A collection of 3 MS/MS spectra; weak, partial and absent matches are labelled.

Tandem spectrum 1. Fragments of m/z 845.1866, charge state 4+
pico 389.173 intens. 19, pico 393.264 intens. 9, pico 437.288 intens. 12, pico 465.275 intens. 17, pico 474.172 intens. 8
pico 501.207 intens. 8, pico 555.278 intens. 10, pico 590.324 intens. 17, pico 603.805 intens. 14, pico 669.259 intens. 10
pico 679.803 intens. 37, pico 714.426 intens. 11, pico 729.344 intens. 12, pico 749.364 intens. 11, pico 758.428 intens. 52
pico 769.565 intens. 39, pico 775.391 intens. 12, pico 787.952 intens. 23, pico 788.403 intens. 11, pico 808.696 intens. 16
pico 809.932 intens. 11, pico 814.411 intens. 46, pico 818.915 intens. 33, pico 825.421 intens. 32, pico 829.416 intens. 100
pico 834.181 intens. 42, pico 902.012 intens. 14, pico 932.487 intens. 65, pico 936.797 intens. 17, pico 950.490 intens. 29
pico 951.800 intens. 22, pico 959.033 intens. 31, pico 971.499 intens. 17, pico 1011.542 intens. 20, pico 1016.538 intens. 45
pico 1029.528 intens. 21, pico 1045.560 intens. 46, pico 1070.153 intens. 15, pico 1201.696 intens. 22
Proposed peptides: none found
Neutral mass: 3376.717 Da

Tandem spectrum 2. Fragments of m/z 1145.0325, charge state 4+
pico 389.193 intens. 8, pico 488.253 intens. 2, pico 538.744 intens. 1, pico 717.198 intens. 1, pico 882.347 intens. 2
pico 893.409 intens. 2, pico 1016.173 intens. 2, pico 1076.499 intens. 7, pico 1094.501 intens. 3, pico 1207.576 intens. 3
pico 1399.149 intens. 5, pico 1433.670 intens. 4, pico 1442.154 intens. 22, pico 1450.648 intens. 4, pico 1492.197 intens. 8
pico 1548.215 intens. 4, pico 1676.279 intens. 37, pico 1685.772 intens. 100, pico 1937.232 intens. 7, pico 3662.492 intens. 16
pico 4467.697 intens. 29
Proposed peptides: none found
Neutral mass: 4576.101 Da

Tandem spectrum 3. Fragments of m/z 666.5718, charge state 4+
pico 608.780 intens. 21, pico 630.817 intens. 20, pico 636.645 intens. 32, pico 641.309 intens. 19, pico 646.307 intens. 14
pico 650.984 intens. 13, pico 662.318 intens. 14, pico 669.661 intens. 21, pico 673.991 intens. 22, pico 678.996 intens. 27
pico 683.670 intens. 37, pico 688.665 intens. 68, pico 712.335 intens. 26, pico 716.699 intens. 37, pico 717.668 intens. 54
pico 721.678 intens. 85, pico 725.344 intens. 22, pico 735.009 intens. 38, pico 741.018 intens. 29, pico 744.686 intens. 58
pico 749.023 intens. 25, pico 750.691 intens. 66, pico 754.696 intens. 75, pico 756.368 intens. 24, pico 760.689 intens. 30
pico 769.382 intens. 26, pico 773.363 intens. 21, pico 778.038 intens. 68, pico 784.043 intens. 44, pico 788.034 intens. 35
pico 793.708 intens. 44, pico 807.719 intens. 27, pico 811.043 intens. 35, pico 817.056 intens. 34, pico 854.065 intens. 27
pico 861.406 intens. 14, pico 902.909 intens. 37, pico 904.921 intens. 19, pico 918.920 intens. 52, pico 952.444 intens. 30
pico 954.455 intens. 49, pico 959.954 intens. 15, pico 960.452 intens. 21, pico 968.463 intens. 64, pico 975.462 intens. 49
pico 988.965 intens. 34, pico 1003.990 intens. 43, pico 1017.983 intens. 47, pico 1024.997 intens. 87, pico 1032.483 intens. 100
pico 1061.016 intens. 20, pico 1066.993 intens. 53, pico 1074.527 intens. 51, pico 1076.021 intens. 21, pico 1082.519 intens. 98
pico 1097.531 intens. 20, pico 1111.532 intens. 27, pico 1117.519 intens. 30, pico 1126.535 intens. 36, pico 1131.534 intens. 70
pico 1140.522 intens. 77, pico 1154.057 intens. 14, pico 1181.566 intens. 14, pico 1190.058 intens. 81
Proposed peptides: none found
Neutral mass: 2662.258 Da

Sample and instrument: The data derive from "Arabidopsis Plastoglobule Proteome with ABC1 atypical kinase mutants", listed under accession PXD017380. The analysed material came from Arabidopsis thaliana. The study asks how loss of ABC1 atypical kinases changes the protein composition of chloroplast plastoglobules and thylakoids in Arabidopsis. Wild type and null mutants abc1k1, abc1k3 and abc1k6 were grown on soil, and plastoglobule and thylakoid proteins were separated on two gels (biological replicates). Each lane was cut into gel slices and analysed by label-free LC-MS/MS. Digestion of the proteins employed trypsin. Spectra from Q Exactive.